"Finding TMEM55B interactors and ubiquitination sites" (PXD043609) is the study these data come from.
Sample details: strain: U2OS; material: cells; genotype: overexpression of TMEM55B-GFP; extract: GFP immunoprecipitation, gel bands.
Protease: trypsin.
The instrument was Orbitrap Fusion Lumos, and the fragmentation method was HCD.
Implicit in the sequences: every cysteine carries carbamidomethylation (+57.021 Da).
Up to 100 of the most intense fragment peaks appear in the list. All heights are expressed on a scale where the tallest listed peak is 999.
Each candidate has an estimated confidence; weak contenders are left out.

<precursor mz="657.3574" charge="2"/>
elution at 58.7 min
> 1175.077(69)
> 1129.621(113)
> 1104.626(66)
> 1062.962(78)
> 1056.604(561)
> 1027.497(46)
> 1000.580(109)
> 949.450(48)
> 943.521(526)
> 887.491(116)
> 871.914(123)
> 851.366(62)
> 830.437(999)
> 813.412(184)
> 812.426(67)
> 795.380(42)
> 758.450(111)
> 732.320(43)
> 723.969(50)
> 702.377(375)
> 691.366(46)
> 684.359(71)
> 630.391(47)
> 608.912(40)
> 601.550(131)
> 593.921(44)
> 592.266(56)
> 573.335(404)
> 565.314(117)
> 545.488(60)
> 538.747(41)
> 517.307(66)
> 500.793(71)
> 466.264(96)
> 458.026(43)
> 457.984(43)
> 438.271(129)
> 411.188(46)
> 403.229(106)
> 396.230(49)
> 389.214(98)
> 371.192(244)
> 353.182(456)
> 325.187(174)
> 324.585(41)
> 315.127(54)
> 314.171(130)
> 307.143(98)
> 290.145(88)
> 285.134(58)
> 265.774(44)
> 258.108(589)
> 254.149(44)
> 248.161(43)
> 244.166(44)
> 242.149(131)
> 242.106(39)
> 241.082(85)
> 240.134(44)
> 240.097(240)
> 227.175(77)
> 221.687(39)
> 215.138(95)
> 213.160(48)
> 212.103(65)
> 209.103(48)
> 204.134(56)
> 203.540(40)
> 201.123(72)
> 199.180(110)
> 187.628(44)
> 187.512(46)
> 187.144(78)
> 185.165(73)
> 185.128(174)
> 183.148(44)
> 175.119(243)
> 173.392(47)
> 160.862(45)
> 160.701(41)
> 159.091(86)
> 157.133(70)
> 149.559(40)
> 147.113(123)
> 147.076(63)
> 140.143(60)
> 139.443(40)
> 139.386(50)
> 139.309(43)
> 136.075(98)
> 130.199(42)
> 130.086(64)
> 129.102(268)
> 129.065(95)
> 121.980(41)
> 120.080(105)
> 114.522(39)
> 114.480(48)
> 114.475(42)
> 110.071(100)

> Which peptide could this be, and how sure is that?
  EQLIQEGLLDR: 0.99

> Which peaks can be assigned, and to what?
[(830.437, "y7"), (258.108, "b2"), (1056.604, "y9"), (943.521, "y8"), (353.182, "b3-H2O"), (573.335, "y5"), (702.377, "y6"), (371.192, "b3"), (175.119, "y1"), (240.097, "b2-H2O"), (813.412, "y7-NH3"), (242.149, "int. QL"), (199.180, "int. LI-CO"), (403.229, "y3"), (466.264, "b4-H2O"), (290.145, "y2"), (241.082, "b2-NH3"), (227.175, "int. LI"), (812.426, "y7-H2O"), (315.127, "int. QEG")]

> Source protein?
Protein deacetylase HDAC6 (HDAC6, Q9UBN7), residues 117 to 127.

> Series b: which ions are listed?
b2 and b3.

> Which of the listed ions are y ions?
y1, y2, y3, y5, y6, y7, y8 and y9.

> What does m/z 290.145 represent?
Identity of m/z 290.145: y2 - the last 2 residues (DR), charge 1+.